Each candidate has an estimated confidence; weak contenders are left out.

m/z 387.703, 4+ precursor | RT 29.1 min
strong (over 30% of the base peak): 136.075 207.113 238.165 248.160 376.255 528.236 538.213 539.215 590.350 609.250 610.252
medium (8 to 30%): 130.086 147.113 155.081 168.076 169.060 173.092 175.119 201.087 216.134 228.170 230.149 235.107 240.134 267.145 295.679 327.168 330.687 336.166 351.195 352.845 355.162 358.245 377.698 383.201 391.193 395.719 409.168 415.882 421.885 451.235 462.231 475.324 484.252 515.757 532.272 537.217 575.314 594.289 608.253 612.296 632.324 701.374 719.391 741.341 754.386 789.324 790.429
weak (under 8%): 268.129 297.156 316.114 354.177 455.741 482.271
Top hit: QGVSKEEAEDVKTK, probability 99%
Formula: C64H110N18O26 | Bonds covered: 8 of 13 | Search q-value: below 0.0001 | Organism: Enterocloster citroniae | Neutral mass: 1546.783 Da | Order taken from the database: Q1-V3, S4-E7
Labelled peaks: 147.113 = y1 +K, 248.160 = y2 +T, 376.255 = y3 +K, 475.324 = y4 +V, 238.165 = y4++, 590.350 = y5 +D, 295.679 = y5++, 719.391 = y6 +E, 790.429 = y7 +A, 395.719 = y7++, 632.324 = y11++, 421.885 = y11+++, 130.086 = y1-NH3, 230.149 = y2-H2O, 358.245 = y3-H2O, 351.195 = y6-H2O++, 451.235 = y8-H2O++, 515.757 = y9-H2O++, 168.076 = b2-H2O, 169.060 = b2-NH3, 267.145 = b3-H2O, 268.129 = b3-NH3, 354.177 = b4-H2O, 355.162 = b4-NH3, 482.271 = b5-H2O, 612.296 = b6-NH3, 741.341 = b7-NH3, 528.236 = b10-H2O++, 383.201 = precursor-H2O++++, 173.092 = int. EA-CO, 201.087 = int. EA, 216.134 = int. SK, 228.170 = int. VK, 316.114 = int. AED

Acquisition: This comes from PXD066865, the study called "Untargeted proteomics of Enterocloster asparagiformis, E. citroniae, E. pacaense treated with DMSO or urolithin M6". The sample: material: cell lysate; treatment: vehicle (DMSO); time: 4 h. Digestion was done with trypsin. Tandem mass spectra were obtained on Orbitrap Fusion.